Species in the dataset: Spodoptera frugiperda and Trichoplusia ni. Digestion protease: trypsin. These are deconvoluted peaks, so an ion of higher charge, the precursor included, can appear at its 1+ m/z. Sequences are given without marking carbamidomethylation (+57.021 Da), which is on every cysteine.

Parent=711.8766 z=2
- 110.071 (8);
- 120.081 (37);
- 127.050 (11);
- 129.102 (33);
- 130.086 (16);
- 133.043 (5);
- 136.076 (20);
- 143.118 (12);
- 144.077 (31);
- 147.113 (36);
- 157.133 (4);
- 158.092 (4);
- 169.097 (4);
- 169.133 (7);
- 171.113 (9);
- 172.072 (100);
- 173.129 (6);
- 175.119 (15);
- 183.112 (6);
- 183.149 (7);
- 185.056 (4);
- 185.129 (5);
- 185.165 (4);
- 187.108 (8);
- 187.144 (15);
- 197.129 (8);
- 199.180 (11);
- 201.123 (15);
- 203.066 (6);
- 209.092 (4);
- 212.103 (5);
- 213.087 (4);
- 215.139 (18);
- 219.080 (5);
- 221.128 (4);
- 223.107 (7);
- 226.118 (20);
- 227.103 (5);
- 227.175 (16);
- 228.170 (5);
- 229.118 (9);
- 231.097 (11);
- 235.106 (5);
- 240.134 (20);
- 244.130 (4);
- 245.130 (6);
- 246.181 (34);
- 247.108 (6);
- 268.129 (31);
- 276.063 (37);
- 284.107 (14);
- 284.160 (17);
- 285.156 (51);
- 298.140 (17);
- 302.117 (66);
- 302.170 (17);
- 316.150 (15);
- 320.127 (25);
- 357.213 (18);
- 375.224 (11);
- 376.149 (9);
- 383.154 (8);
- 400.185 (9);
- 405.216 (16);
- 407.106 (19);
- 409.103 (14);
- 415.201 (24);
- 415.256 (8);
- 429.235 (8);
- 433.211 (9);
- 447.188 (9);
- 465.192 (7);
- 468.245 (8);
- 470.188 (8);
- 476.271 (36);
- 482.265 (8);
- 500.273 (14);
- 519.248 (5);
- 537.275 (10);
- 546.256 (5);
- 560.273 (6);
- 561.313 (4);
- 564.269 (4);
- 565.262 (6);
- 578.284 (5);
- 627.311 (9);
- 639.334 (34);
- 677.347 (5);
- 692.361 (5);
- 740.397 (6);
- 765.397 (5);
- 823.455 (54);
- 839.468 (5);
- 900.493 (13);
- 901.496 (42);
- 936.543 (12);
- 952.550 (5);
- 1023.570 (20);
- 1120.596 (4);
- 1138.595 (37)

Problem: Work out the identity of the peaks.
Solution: {"129.102": "y1-H2O", "130.086": "y1-NH3", "136.076": "imm Y", "144.077": "a2", "147.113": "y1", "172.072": "b2", "228.170": "y2-H2O", "246.181": "y2", "268.129": "b3-NH3", "285.156": "b3", "298.140": "internal LDS-H2O", "316.150": "internal LDS", "357.213": "y3-H2O", "375.224": "y3", "383.154": "b4-NH3", "400.185": "b4", "429.235": "internal LDSL", "470.188": "b5-NH3", "476.271": "y4", "639.334": "y5", "692.361": "y6-H2O", "823.455": "y7", "936.543": "y8", "1023.570": "y9", "1120.596": "y10-H2O", "1138.595": "y10"}

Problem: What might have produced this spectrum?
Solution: {"NGLDSLLAYTEVK": 0.99}

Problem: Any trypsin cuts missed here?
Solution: No.